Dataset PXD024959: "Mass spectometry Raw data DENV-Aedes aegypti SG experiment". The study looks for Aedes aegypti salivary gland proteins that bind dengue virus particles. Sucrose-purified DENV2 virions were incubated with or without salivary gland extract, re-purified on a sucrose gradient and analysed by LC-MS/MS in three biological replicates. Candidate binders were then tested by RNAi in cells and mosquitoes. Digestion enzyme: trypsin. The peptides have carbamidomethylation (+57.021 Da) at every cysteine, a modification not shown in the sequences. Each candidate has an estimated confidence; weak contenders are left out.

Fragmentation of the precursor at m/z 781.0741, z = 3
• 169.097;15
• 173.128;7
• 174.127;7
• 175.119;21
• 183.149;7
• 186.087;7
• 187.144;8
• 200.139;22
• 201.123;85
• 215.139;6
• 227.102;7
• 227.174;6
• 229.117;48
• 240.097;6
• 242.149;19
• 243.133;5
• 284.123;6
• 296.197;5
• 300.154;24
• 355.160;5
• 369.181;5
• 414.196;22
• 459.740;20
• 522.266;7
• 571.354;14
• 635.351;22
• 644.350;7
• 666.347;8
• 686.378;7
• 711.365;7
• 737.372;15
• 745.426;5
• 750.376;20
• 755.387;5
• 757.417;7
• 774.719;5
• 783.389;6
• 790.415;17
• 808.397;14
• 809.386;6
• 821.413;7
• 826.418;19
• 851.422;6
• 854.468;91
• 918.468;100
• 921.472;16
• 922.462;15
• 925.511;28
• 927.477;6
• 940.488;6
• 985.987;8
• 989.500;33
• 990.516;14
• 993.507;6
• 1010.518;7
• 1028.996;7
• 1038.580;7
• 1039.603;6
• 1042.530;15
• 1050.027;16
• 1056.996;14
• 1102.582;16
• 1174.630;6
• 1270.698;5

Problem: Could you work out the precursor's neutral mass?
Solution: By the relation M = (m/z − 1.00728) × 3, M is 2340.200 Da.

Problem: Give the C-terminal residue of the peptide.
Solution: R, arginine.

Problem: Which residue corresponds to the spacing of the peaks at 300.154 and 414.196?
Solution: For a gap of 114.042, the match is asparagine (N), with residue mass 114.043.

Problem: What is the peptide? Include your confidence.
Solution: DIANPESVLASAAIAPADLSM(ox)IR, 99%

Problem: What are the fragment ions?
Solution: [(169.097, "int. AP"), (175.119, "y1"), (186.087, "int. AN"), (201.123, "a2"), (227.102, "int. PE"), (229.117, "b2"), (284.123, "int. PAD"), (300.154, "b3"), (355.160, "int. APAD"), (414.196, "b4"), (459.740, "y8++"), (522.266, "y4"), (571.354, "y5-CH4SO"), (635.351, "y5"), (666.347, "y13++"), (686.378, "y6-CH4SO"), (750.376, "y6"), (757.417, "y7-CH4SO"), (821.413, "y7"), (854.468, "y8-CH4SO"), (918.468, "y8"), (921.472, "b9-H2O"), (922.462, "b9-NH3"), (925.511, "y9-CH4SO"), (989.500, "y9"), (1010.518, "b10"), (1102.582, "y10")]